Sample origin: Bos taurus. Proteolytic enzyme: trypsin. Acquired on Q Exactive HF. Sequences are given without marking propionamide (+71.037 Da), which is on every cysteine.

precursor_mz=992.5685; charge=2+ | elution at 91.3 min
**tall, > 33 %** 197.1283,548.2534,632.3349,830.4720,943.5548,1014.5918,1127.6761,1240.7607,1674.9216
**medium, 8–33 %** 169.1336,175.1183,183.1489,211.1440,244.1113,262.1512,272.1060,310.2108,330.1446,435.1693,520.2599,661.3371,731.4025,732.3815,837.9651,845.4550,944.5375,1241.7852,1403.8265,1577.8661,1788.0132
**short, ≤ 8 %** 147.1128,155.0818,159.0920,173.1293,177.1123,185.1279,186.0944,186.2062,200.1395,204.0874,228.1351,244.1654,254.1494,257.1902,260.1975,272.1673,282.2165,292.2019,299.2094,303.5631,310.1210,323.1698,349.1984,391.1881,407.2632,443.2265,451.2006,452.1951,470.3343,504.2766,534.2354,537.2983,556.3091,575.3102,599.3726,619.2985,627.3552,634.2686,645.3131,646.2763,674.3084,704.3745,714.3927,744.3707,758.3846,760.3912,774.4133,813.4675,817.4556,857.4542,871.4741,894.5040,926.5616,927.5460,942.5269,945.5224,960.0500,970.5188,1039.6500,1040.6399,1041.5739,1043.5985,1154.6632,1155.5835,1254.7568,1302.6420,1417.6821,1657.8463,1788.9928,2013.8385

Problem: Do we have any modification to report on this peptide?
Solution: No modifications to list.

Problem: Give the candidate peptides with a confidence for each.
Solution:
#1 VPIPCYLIALVVGALESR	99%

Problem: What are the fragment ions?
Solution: 169.1336 a2+ | 175.1183 y1+ | 183.1489 PI-CO internal | 185.1279 IA internal | 197.1283 b2+ | 211.1440 PI internal | 228.1351 VGA internal | 244.1113 PC-CO internal | 262.1512 y2+ | 272.1060 PC internal | 282.2165 a3+ | 292.2019 b3-H2O+ | 310.2108 b3+ | 391.1881 y3+ | 407.2632 b4+ | 435.1693 PCY internal | 451.2006 CYL internal | 504.2766 y4+ | 548.2534 IPCY internal | 575.3102 y5+ | 632.3349 y6+ | 661.3371 PCYLI internal | 731.4025 y7+ | 744.3707 b6+ | 758.3846 PIPCYL internal | 830.4720 y8+ | 837.9651 y15++ | 857.4542 b7+ | 894.5040 y16++ | 943.5548 y9+ | 1014.5918 y10+ | 1041.5739 b9+ | 1127.6761 y11+ | 1154.6632 b10+ | 1240.7607 y12+ | 1403.8265 y13+ | 1577.8661 y14+ | 1674.9216 y15+ | 1788.0132 y16+

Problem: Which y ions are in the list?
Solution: y1, y2, y3, y4, y5, y6, y7, y8, y9, y10, y11, y12, y13, y14, y15 and y16.

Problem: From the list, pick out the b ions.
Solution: b2, b3, b4, b6, b7, b9 and b10.